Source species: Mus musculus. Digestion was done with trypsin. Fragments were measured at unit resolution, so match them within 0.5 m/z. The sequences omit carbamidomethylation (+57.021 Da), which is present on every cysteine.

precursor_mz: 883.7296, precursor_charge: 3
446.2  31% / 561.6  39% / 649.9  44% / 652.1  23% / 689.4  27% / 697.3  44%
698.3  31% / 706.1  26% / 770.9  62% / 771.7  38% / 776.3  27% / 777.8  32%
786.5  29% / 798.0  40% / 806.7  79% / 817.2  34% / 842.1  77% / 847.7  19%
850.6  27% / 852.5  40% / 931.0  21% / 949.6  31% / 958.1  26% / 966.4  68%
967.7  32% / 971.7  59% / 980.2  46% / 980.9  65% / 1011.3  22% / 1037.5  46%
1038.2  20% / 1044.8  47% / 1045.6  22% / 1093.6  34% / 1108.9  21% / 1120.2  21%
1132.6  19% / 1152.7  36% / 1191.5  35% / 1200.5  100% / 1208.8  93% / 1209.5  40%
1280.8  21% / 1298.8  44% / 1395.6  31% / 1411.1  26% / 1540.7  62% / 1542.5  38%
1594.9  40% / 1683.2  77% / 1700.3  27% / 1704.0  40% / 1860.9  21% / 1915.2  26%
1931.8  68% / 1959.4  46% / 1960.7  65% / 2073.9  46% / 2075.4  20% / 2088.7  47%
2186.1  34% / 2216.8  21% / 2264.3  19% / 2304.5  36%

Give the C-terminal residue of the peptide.
That is arginine (R).

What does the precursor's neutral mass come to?
By the relation M = (m/z − 1.00728) × 3, M is 2648.167 Da.

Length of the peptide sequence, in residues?
Its length is 22 residues.

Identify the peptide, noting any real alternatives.
QM(ox)REM(ox)EENFALEAANYEDTIGR, probability 0.90

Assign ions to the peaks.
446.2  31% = y4 / 561.6  39% = unknown / 649.9  44% = b10^2 / 652.1  23% = unknown / 689.4  27% = unknown / 697.3  44% = unknown
698.3  31% = unknown / 706.1  26% = b11^2 / 770.9  62% = b12^2 / 771.7  38% = unknown / 776.3  27% = y14-H2O^2 / 777.8  32% = unknown
786.5  29% = unknown / 798.0  40% = unknown / 806.7  79% = b13^2 / 817.2  34% = unknown / 842.1  77% = b14^2 or y15^2 / 847.7  19% = unknown
850.6  27% = unknown / 852.5  40% = unknown / 931.0  21% = unknown / 949.6  31% = unknown / 958.1  26% = unknown / 966.4  68% = b7
967.7  32% = unknown / 971.7  59% = y17^2 / 980.2  46% = unknown / 980.9  65% = b16^2 / 1011.3  22% = unknown / 1037.5  46% = unknown
1038.2  20% = y9 / 1044.8  47% = b17^2 or y18^2 / 1045.6  22% = unknown / 1093.6  34% = b18-H2O^2 / 1108.9  21% = unknown / 1120.2  21% = unknown
1132.6  19% = unknown / 1152.7  36% = b19^2 / 1191.5  35% = unknown / 1200.5  100% = b20-H2O^2 / 1208.8  93% = unknown / 1209.5  40% = unknown
1280.8  21% = unknown / 1298.8  44% = unknown / 1395.6  31% = unknown / 1411.1  26% = unknown / 1540.7  62% = b12 / 1542.5  38% = unknown
1594.9  40% = unknown / 1683.2  77% = unknown / 1700.3  27% = unknown / 1704.0  40% = unknown / 1860.9  21% = unknown / 1915.2  26% = unknown
1931.8  68% = unknown / 1959.4  46% = unknown / 1960.7  65% = unknown / 2073.9  46% = unknown / 2075.4  20% = unknown / 2088.7  47% = b17 or y18
2186.1  34% = unknown / 2216.8  21% = unknown / 2264.3  19% = unknown / 2304.5  36% = unknown